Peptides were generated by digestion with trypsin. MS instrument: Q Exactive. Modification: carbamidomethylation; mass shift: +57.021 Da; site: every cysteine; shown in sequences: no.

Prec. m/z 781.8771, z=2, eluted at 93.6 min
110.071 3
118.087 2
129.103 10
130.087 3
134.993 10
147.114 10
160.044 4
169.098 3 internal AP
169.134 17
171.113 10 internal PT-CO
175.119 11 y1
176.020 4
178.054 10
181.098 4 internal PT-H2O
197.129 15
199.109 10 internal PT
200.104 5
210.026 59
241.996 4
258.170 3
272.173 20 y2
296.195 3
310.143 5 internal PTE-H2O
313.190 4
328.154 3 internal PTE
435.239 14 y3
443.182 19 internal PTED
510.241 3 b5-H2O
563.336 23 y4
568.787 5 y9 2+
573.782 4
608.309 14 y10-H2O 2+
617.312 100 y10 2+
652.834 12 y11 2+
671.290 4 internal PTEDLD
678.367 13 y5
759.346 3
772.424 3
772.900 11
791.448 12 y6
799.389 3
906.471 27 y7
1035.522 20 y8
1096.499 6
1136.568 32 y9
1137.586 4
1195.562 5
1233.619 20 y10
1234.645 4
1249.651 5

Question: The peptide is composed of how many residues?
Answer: Peptide length = 13 residues.

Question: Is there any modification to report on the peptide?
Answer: Yes, it bears cyclisation to pyroglutamate on the N-terminus.

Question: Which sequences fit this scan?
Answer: [Gln->pyro-Glu]-QFAPTEDLDKYPR, 99%

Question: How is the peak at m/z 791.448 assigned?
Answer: The ion observed at m/z 791.448 is y6. It represents the last 6 residues (LDKYPR), charge 1+.

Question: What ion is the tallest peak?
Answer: That's y10 2+ at m/z 617.312, in other words the last 10 residues (PTEDLDKYPR), charge 2+.